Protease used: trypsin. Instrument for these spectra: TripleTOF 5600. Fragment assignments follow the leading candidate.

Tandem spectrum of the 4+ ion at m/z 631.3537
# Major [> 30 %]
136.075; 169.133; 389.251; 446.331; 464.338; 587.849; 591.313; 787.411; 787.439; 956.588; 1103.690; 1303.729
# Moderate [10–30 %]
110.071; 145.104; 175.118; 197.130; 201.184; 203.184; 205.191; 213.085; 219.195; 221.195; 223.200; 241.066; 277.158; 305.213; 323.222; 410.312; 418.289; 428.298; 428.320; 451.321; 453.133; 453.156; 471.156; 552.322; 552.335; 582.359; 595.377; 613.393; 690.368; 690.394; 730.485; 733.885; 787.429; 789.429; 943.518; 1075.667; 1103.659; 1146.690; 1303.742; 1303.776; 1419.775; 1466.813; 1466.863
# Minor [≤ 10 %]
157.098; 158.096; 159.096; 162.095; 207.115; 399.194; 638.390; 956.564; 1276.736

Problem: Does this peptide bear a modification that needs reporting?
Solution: Yes. Modification list: an iTRAQ 8-plex tag on the N-terminus.

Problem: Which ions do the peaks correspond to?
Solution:
y1	175.118
y3	389.251
y5	591.313
y6	690.368
y7	787.429
y9	943.518
y13	1419.775
b4	730.485
b6	956.588
b7	1103.659
b7^2	552.335
b8^2	587.849
b9	1303.729
b10	1466.813
imm(Y)	136.075
cleaved tag	305.213

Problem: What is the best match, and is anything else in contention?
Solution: [+304.2054]-RVGLPEFAEYLGVPVSDTLR
Match confidence: 99%

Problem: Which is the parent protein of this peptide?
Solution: Lysophosphatidylcholine acyltransferase 1 (LPCAT1, A0ABI7VPJ7), residues 669 to 688.

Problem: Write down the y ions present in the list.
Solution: y1, y3, y5, y6, y7, y9 and y13.